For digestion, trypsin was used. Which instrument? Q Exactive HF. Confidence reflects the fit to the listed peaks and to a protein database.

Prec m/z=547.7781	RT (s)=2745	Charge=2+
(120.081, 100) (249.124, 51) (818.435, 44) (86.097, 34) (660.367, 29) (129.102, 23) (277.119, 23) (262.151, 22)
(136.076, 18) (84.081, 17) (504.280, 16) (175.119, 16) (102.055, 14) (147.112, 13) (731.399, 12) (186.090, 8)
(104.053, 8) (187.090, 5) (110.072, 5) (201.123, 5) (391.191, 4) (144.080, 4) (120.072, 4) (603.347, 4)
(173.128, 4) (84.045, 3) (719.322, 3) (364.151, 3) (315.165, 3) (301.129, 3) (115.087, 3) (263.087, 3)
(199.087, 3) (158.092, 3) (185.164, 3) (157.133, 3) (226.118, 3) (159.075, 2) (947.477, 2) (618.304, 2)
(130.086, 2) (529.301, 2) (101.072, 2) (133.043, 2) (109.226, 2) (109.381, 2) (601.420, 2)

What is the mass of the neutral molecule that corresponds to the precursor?
Mass (neutral) 1093.542 Da, computed as (m/z − 1.00728) × 2.

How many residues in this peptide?
It contains 10 residues.

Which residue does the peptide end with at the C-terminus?
Arginine (R)

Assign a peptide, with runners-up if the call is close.
FESAGVIESR (prob. 0.99)

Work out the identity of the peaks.
84.045,immonium E-H2O
86.097,immonium L/I
102.055,immonium E
120.081,immonium F
158.092,y(1)-NH3
159.075,SA internal
175.119,y(1)
249.124,a(2)
262.151,y(2)
277.119,b(2)
315.165,SAGV internal
364.151,b(3)
391.191,y(3)
504.280,y(4)
603.347,y(5)
660.367,y(6)
731.399,y(7)
818.435,y(8)
947.477,y(9)

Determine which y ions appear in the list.
y1, y2, y3, y4, y5, y6, y7, y8 and y9.

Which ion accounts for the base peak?
The signal at m/z 120.081 corresponds to immonium F, namely the immonium ion of phenylalanine.

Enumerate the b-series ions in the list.
b2 and b3.

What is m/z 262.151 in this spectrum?
The ion at m/z 262.151 is y(2), corresponding to the last 2 residues (SR), charge 1+.